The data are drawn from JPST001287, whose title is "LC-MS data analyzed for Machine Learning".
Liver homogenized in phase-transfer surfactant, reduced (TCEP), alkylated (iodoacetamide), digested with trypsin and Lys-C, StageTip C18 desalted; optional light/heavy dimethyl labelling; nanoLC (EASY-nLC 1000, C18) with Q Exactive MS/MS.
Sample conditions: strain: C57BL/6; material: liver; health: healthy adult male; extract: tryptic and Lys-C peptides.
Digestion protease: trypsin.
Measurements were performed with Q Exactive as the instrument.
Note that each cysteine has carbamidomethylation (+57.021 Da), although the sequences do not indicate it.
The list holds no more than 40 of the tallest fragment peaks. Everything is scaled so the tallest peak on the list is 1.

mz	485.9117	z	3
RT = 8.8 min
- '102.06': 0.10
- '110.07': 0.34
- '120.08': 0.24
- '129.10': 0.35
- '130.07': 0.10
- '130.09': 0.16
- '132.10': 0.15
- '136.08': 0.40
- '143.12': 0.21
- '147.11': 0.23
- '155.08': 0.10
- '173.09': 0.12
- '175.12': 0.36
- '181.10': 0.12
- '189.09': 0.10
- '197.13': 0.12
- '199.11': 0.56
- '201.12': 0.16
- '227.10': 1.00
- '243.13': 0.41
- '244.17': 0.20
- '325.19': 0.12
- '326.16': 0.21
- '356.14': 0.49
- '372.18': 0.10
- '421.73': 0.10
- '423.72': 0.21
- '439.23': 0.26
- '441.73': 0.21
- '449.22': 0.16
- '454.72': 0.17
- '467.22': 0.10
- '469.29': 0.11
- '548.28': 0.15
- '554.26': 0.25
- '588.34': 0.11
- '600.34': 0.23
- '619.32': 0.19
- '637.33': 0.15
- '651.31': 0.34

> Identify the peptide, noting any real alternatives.
#1 ETVHVAPAPDTYR, confident

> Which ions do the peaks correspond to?
175.12 [y(1)+] | 439.23 [y(3)+] | 554.26 [y(4)+] | 651.31 [y(5)+] | 326.16 [y(5)++] | 467.22 [b(4)+] | 637.33 [b(6)+] | 449.22 [b(4)-H2O+] | 548.28 [b(5)-H2O+] | 619.32 [b(6)-H2O+] | 102.06 [a(1)+] | 110.07 [imm(H)] | 136.08 [imm(Y)]

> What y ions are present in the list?
y1, y3, y4 and y5.

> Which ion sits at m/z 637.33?
mz=637.33; ion=b(6)+; description=the first 6 residues (ETVHVA), charge 1+

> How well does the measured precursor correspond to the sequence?
m/z (calc) = 485.9124; error = -1.5 ppm.